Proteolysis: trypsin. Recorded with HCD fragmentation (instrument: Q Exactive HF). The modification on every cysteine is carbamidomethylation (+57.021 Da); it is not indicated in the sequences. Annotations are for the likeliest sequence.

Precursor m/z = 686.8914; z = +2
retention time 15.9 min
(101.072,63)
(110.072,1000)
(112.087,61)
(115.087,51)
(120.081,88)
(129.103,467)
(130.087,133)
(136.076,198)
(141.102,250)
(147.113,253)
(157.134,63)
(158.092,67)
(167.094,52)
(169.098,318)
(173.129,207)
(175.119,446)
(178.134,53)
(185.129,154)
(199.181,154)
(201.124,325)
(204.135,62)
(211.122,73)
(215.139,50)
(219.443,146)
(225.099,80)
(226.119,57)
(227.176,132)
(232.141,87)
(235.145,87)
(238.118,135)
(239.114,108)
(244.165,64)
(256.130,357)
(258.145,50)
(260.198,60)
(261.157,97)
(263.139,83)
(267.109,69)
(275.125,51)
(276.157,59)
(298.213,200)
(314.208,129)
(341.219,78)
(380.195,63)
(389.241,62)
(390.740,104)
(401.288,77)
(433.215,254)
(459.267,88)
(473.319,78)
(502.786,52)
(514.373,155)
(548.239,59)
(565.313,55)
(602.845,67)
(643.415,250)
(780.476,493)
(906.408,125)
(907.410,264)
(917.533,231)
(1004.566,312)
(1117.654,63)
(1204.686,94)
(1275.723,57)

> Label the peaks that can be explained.
110.072 is imm. H | 780.476 is y6 | 175.119 is y1 | 256.130 is b3 | 201.124 is SL internal | 169.098 is b2 | 1004.566 is y8 | 141.102 is a2 | 643.415 is y5 | 917.533 is y7 | 173.129 is SL-CO internal | 514.373 is y4 | 199.181 is IL-CO internal | 238.118 is b3-H2O | 227.176 is IL internal | 239.114 is HE-CO internal | 390.740 is y6++ | 1204.686 is y10 | 459.267 is y7++ | 225.099 is SH internal | 401.288 is y3 | 267.109 is HE internal | 158.092 is y1-NH3 | 602.845 is y10++ | 1117.654 is y9 | 380.195 is HEI internal | 112.087 is imm. R-NH3 | 1275.723 is y11 | 502.786 is y8++ | 275.125 is HH internal

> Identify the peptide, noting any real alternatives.
PASLSHHEILLR
Match confidence: 99%
Runners-up: nothing close